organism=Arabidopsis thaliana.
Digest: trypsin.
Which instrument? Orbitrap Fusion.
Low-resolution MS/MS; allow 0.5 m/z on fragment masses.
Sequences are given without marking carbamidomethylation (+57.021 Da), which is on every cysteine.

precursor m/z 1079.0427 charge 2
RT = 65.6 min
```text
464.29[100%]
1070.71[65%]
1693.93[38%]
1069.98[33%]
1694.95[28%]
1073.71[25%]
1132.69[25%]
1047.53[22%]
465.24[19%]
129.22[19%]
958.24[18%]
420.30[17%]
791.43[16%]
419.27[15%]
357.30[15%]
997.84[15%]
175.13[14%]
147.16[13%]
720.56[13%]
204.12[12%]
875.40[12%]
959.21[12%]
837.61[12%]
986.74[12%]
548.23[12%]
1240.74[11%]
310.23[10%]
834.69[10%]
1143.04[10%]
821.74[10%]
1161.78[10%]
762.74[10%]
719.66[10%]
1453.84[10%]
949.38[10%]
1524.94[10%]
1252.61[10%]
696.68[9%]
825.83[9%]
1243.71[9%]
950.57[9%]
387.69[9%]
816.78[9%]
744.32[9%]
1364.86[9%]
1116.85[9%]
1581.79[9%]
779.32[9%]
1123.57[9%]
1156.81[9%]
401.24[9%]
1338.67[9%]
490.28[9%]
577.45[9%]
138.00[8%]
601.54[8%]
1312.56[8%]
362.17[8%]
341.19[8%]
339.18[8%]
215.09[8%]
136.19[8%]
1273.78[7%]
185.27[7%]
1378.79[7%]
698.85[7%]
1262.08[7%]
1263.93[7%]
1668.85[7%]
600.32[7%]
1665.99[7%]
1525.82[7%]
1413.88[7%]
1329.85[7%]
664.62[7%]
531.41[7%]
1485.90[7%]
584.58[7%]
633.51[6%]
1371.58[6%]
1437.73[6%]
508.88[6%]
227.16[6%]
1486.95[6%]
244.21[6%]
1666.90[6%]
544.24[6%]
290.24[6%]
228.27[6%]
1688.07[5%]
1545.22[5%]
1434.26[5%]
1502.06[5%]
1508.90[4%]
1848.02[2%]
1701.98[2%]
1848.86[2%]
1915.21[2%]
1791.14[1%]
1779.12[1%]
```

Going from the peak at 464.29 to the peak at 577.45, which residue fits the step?
Gap of 113.16 observed, consistent with residue mass 113.08 for leucine or isoleucine (L/I).

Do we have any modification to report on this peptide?
No, nothing to report.

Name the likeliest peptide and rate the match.
ELNLYANVRPCYSLPGYK (prob. 99%)

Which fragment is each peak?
{"y1": 147.16, "y2": 310.23, "y4": 464.29, "y5": 577.45, "y6": 664.62, "y10": 1240.74, "y12": 1453.84, "y13": 1524.94, "y16++": 958.24, "b3": 357.30, "b5": 633.51, "b9": 1073.71, "b14": 1693.93, "b16": 1848.02, "y1-H2O": 129.22, "b3-H2O": 339.18, "a2": 215.09, "a14": 1665.99, "precursor-H2O++": 1069.98, "immonium Y": 136.19, "y4 isotope": 465.24, "y13 isotope": 1525.82, "b14 isotope": 1694.95, "b16 isotope": 1848.86}

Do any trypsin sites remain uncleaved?
Count: 0.

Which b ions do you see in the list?
b3, b5, b9, b14 and b16.

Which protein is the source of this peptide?
Isocitrate dehydrogenase [NAD] catalytic subunit 5, mitochondrial (IDH5, Q945K7), residues 129 to 146 (other genes whose proteins hold it: 3).

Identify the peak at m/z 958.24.
At m/z 958.24: y16++, corresponding to the last 16 residues (NLYANVRPCYSLPGYK), charge 2+.